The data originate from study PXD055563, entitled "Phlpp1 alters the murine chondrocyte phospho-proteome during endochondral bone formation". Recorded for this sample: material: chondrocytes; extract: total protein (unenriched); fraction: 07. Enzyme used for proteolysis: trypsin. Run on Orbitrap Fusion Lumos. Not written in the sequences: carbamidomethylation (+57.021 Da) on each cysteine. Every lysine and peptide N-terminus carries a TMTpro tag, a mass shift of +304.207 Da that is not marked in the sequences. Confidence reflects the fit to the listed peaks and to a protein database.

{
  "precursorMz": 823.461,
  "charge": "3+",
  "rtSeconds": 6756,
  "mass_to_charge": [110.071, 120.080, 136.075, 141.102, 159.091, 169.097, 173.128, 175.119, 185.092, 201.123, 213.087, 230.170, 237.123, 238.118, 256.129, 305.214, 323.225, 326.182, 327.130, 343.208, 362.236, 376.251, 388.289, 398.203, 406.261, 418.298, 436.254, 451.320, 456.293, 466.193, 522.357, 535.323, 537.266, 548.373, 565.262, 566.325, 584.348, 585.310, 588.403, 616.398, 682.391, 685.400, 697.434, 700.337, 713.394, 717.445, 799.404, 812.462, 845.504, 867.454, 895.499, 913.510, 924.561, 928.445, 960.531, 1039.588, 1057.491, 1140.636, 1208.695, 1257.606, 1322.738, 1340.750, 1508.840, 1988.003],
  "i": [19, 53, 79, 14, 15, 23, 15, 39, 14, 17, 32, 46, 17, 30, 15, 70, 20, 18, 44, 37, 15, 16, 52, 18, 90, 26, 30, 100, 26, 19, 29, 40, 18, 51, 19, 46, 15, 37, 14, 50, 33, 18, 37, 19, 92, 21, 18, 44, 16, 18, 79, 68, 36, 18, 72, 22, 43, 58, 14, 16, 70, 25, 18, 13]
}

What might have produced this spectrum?
TPLTQDPASITDNLLQLPAR
Confidence: secure, 99%

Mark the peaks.
175.119 y(1), 238.118 internal PAS-H2O, 256.129 internal PAS, 305.214 whole tag, 326.182 y(3)-NH3, 343.208 y(3), 406.261 b(1), 456.293 y(4), 584.348 y(5), 588.403 a(3), 616.398 b(3), 697.434 y(6), 717.445 b(4), 845.504 b(5), 867.454 y(16)-H2O^2+, 924.561 y(8), 960.531 b(6), 1039.588 y(9), 1140.636 y(10), 1322.738 y(12)-H2O, 1340.750 y(12), 1508.840 y(14)

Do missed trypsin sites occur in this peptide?
Count: 0.

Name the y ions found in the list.
y1, y3, y4, y5, y6, y8, y9, y10, y12 and y14.

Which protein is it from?
Splicing factor ESS-2 homolog (Ess2, O70279), residues 453 to 472.